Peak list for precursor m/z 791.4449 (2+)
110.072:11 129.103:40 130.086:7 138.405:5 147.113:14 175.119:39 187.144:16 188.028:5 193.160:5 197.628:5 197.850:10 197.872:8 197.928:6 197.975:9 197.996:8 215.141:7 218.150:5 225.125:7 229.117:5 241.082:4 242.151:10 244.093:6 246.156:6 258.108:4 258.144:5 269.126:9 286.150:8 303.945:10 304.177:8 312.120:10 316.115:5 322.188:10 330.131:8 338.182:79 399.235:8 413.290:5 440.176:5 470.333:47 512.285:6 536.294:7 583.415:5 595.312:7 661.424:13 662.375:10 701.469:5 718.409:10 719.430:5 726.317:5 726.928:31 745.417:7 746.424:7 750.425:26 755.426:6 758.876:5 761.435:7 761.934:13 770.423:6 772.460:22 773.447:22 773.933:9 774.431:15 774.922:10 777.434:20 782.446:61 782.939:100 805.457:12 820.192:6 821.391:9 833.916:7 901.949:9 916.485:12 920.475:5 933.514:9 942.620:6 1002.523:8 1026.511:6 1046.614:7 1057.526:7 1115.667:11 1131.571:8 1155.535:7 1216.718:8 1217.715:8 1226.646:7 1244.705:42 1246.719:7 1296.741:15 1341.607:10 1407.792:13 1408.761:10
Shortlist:
  ERLHLQPIKEYR (99%)
PTMs: none
Elemental formula: C71H116N22O19
Theoretical neutral mass: 1580.8787 Da
Error: -2.2 ppm
Bonds covered: 9 of 11
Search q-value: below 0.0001
Source protein: Ryanodine receptor 1 (Ryr1, E9PZQ0)
Protein positions: 820-831
Matched peaks: 175.12 y1 | 338.18 y2 | 805.46 y6 | 933.51 y7 | 1296.74 y10 | 726.93 y11^2 | 286.15 b2 | 399.24 b3 | 536.29 b4 | 777.43 b6 | 1115.67 b9 | 1244.71 b10 | 916.49 y7-NH3 | 718.41 y11-NH3^2 | 269.13 b2-NH3 | 1216.72 a10 | 782.45 precursor-H2O^2 | 782.94 precursor-NH3^2 | 242.15 int(LQ) | 258.14 int(KE) | 110.07 imm. H | 1217.72 a10 isotope

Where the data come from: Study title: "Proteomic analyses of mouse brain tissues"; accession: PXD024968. Sample origin: Mus musculus. The peptides come from proteins digested with trypsin. MS2 spectra: HCD, acquired on Q Exactive HF.